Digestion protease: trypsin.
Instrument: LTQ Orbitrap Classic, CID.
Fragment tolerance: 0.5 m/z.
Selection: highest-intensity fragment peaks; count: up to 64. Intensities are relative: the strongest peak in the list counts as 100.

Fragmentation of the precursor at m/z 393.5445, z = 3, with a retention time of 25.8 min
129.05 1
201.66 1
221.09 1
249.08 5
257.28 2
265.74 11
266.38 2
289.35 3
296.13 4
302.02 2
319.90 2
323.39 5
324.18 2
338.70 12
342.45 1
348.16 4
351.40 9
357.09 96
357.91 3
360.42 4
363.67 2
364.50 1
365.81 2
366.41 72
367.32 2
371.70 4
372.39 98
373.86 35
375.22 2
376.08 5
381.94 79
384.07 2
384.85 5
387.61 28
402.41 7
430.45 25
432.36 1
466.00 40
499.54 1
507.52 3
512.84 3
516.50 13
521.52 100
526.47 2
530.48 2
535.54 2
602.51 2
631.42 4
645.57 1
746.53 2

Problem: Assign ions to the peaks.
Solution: {"y8++": 466.00, "y6++": 373.86, "p-H2O+++": 387.61, "y7++": 430.45, "y9++": 516.50, "y9-H2O+++": 338.70, "y4++": 265.74, "y3": 402.41, "b2": 249.08, "y5++": 323.39, "b6-H2O": 631.42, "y2": 289.35, "y6": 746.53, "y4": 530.48}

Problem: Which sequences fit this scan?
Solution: M[Oxidation]TAITDKLNR 0.99

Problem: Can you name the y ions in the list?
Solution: y2, y3, y4, y5, y6, y7, y8 and y9.

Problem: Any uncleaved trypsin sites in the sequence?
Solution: 1, namely after K7.